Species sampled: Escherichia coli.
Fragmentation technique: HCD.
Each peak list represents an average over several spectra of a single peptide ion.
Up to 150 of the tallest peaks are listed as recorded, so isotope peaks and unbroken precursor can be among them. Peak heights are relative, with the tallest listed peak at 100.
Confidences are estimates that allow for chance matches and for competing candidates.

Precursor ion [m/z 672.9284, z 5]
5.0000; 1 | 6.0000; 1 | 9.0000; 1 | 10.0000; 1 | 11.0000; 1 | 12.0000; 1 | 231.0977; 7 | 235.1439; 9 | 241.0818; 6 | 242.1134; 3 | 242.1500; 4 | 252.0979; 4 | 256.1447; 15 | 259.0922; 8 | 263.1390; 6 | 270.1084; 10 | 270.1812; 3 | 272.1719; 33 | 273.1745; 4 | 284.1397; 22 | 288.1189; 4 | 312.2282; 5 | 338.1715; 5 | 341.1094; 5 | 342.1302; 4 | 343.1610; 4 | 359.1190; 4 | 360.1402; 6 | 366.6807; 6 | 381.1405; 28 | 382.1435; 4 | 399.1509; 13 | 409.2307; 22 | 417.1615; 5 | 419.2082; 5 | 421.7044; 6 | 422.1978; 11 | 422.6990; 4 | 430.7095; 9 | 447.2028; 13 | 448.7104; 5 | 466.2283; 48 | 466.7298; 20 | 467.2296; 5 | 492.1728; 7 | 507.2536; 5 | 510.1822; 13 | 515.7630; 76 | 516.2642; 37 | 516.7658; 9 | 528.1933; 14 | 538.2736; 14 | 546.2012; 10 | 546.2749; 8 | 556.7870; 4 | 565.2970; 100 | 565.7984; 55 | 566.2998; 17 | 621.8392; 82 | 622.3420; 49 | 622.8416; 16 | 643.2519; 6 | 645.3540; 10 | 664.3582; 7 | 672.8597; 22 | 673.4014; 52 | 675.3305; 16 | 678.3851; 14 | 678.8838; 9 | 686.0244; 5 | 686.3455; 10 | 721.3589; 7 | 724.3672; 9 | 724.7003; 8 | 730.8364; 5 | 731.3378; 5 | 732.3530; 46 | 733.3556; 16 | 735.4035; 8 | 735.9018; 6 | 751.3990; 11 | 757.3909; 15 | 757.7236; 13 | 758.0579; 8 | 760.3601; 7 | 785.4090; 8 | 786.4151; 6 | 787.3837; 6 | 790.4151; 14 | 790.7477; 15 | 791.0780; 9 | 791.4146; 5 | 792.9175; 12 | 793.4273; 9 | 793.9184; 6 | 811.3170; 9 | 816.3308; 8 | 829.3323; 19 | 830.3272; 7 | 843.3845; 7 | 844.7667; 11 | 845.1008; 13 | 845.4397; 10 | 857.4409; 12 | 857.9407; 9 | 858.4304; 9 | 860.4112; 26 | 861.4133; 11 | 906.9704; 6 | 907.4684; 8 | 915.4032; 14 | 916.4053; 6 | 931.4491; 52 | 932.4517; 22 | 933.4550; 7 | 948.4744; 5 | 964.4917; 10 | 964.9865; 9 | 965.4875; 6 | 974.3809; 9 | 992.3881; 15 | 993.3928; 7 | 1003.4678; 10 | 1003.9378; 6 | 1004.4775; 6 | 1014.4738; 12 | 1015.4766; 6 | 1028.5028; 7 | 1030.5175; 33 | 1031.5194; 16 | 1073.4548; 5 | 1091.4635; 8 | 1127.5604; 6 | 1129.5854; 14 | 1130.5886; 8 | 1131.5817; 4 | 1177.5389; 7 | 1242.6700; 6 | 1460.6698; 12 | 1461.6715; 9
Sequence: EGTEEPWYVVDKDVEN(+0.98)NILVVAQGHEHPR
Reliability: probable
Runners-up: EGTEEPWYVVDKDVENN(+0.98)ILVVAQGHEHPR, unlikely
The fragments leave the site open.
Mods: deamidation on N16; Calculated monoisotopic mass: 3359.6058 Da; Intensity explained: 79%; Bonds covered: 25 of 28; From protein: tRNA-specific 2-thiouridylase MnmA (mnmA, P25745); Protein positions: 253-281; Protein's organism: Escherichia coli
Fragment ions for the leading candidate:
272.1719,y2
409.2307,y3
538.2736,y4
675.3305,y5
338.1715,y5++
732.3530,y6
366.6807,y6++
860.4112,y7
430.7095,y7++
931.4491,y8
466.2283,y8++
1030.5175,y9
515.7630,y9++
1129.5854,y10
565.2970,y10++
1242.6700,y11
621.8392,y11++
678.3851,y12++
735.4035,y13++
792.9175,y14++
857.4409,y15++
906.9704,y16++
964.4917,y17++
686.0244,y18+++
724.3672,y19+++
757.3909,y20+++
790.4151,y21+++
844.7667,y22+++
288.1189,b3
417.1615,b4
546.2012,b5
643.2519,b6
829.3323,b7
1091.4635,b9
843.3845,y7-NH3
421.7044,y7-H2O++
422.1978,y7-NH3++
507.2536,y9-NH3++
556.7870,y10-NH3++
270.1084,b3-H2O
399.1509,b4-H2O
528.1933,b5-H2O
974.3809,b8-H2O
1073.4548,b9-H2O
231.0977,TE internal
235.1439,YV-CO internal
241.0818,EE-H2O internal
256.1447,PW-CO internal
259.0922,EE internal
263.1390,YV internal
270.1812,VVA internal
284.1397,PW internal
312.2282,LVV internal
341.1094,EN(+0.98)N-H2O internal
342.1302,TEE-H2O internal
343.1610,N(+0.98)NI internal
359.1190,EN(+0.98)N internal
360.1402,TEE internal
447.2028,PWY internal
546.2749,PWYV internal
760.3601,PWYVVD internal
273.1745,y2 isotope
422.6990,y7-NH3++ isotope
466.7298,y8++ isotope
467.2296,y8++ 2nd isotope
516.2642,y9++ isotope
516.7658,y9++ 2nd isotope
565.7984,y10++ isotope
566.2998,y10++ 2nd isotope
622.3420,y11++ isotope
622.8416,y11++ 2nd isotope
678.8838,y12++ isotope
724.7003,y19+++ isotope
733.3556,y6 isotope
735.9018,y13++ isotope
757.7236,y20+++ isotope
758.0579,y20+++ 2nd isotope
790.7477,y21+++ isotope
791.0780,y21+++ 2nd isotope
791.4146,y21+++ 3rd isotope
793.4273,y14++ isotope
793.9184,y14++ 2nd isotope
830.3272,b7 isotope
845.1008,y22+++ isotope
845.4397,y22+++ 2nd isotope
857.9407,y15++ isotope
858.4304,y15++ 2nd isotope
861.4133,y7 isotope
907.4684,y16++ isotope
932.4517,y8 isotope
933.4550,y8 2nd isotope
964.9865,y17++ isotope
965.4875,y17++ 2nd isotope
1031.5194,y9 isotope
1130.5886,y10 isotope
1131.5817,y10 2nd isotope